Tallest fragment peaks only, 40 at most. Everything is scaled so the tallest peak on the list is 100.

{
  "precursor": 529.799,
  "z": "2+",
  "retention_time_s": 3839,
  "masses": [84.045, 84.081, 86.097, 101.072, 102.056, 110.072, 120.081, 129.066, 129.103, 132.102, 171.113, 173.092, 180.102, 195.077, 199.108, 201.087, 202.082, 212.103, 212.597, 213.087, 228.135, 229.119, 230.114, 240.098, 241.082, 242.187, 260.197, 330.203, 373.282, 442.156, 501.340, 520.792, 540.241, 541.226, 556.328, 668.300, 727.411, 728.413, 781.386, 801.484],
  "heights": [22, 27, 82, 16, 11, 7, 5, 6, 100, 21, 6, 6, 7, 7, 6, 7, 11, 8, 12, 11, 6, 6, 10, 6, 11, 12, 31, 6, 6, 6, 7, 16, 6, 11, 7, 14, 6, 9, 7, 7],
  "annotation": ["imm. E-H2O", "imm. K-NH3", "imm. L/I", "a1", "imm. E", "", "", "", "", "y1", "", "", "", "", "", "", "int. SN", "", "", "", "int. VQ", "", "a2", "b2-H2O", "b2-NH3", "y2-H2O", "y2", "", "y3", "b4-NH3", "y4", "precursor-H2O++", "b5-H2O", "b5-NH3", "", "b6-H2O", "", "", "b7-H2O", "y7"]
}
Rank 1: QESNVQLKL 99%
PTMs: none; Calculated monoisotopic mass: 1057.5768 Da; Share of listed intensity explained: 61%; Cleavages seen: 5 of 8; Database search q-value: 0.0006; Neutral mass: 1057.583 Da; Residues the ladder does not order: Q1-E2, S3-V5

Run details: In terms of species, the sample is from Homo sapiens. The sample: strain: HAP1; material: cultured cells; extract: HLA class I immunopeptides (W6/32 immunoprecipitation). A protease was not used on the sample before the peptides were measured. Acquisition details: instrument Q Exactive HF, fragmentation HCD.